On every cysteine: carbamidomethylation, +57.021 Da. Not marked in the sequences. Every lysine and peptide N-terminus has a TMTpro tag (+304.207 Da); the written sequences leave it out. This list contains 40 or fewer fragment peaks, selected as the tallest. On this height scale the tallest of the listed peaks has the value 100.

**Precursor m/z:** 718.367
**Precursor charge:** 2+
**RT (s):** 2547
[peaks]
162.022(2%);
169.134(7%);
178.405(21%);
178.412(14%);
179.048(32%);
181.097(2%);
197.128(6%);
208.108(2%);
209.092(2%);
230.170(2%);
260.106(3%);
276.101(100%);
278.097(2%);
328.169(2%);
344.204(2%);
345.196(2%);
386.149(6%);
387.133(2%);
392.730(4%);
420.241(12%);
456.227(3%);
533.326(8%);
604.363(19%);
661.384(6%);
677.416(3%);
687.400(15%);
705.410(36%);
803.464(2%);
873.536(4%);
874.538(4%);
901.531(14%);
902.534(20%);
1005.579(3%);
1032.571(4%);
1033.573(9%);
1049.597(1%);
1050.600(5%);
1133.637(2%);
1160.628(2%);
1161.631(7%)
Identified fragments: 276.101: y2+ | 705.410: b4+ | 179.048: y1+ | 604.363: b3+ | 687.400: b4-H2O+ | 901.531: b6+ | 420.241: b1+ | 533.326: b2+ | 169.134: internal PV-CO | 386.149: y3-H2O+ | 197.128: internal PV | 874.538: a6+ 13C | 1032.571: b7+ | 873.536: a6+ | 456.227: internal PVMQ | 260.106: internal MQ | 677.416: a4+ | 387.133: y3-NH3+ | 1160.628: b8+ | 328.169: internal PVM
Top candidate: DLATPVMQPC
Assignment confidence: 99%
Runners-up: n/a
Molecular formula: C55[13C]7H103N13[15N]2O19S2
Explained intensity: 72%
Backbone bonds with an ion: 8 of 9
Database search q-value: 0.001

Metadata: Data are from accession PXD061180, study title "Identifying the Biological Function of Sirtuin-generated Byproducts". The sample was obtained from Homo sapiens. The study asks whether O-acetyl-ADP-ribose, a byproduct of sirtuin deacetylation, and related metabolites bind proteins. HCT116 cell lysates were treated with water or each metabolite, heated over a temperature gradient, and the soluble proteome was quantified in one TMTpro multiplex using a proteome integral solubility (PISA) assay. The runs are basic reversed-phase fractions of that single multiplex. Conditions of this sample: strain: HCT116; material: cell lysate; extract: soluble fraction after 48-58 °C heat gradient; multiplexed treatments: water control, O-acetyl-ADP-ribose, ADP-ribose, nicotinamide, NAD, AMP (1 mM each). Proteins were subjected to digestion with trypsin. The mass spectrometer used was Orbitrap Fusion Lumos, with HCD as the fragmentation method.